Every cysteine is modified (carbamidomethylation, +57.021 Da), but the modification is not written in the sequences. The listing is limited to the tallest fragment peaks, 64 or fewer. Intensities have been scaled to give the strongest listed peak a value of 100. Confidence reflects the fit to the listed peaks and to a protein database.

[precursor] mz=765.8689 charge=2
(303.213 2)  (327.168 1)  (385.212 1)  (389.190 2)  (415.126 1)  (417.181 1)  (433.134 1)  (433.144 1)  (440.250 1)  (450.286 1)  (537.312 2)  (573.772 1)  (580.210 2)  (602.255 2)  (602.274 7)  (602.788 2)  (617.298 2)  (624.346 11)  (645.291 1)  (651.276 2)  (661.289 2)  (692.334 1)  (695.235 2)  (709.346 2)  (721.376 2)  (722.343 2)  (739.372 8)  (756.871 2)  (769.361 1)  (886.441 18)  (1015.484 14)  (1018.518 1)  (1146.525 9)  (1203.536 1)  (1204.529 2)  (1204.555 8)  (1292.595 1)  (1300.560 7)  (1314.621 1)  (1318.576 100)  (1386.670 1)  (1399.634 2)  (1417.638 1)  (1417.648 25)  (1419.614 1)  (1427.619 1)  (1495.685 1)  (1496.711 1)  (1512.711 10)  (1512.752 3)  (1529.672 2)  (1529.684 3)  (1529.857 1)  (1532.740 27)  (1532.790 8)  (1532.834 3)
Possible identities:
* LVN(+0.98)GMEFDSSFKR - 99%
Modifications: deamidation on N3 | Chemical formula: C67H103N17O22S | Calculated monoisotopic mass: 1529.7184 Da | Matched intensity: 61% | Source protein: peptidylprolyl isomerase (D1632_09790, A0A3M7LFE4) | Location: 266-278 | Neutral mass: 1529.723 Da | Order not shown by the fragments: K12-R13
Matched peaks:
(303.213 2)[y2]  (327.168 1)[none]  (385.212 1)[b4]  (389.190 2)[none]  (415.126 1)[none]  (417.181 1)[none]  (433.134 1)[none]  (433.144 1)[none]  (440.250 1)[none]  (450.286 1)[y3]  (537.312 2)[y4]  (573.772 1)[y9++]  (580.210 2)[none]  (602.255 2)[none]  (602.274 7)[y10++]  (602.788 2)[none]  (617.298 2)[a6]  (624.346 11)[y5]  (645.291 1)[b6]  (651.276 2)[y11-NH3++]  (661.289 2)[none]  (692.334 1)[none]  (695.235 2)[none]  (709.346 2)[none]  (721.376 2)[none]  (722.343 2)[y6-NH3]  (739.372 8)[y6]  (756.871 2)[p-H2O++]  (769.361 1)[none]  (886.441 18)[y7]  (1015.484 14)[y8]  (1018.518 1)[none]  (1146.525 9)[y9]  (1203.536 1)[y10]  (1204.529 2)[y10 isotope]  (1204.555 8)[none]  (1292.595 1)[none]  (1300.560 7)[y11-H2O]  (1314.621 1)[none]  (1318.576 100)[y11]  (1386.670 1)[none]  (1399.634 2)[y12-H2O]  (1417.638 1)[y12]  (1417.648 25)[none]  (1419.614 1)[none]  (1427.619 1)[none]  (1495.685 1)[none]  (1496.711 1)[none]  (1512.711 10)[none]  (1512.752 3)[none]  (1529.672 2)[none]  (1529.684 3)[none]  (1529.857 1)[none]  (1532.740 27)[none]  (1532.790 8)[none]  (1532.834 3)[none]

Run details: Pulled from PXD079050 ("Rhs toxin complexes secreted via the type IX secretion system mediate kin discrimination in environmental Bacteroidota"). Organism of origin: Chryseobacterium nematophagum. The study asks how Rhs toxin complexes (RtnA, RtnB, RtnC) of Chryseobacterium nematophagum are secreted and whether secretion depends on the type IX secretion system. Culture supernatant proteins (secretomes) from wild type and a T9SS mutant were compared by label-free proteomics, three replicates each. The sample: material: culture supernatant (secreted proteins); time: overnight culture; extract: TCA precipitation. Proteins were subjected to digestion with trypsin. Run on timsTOF HT.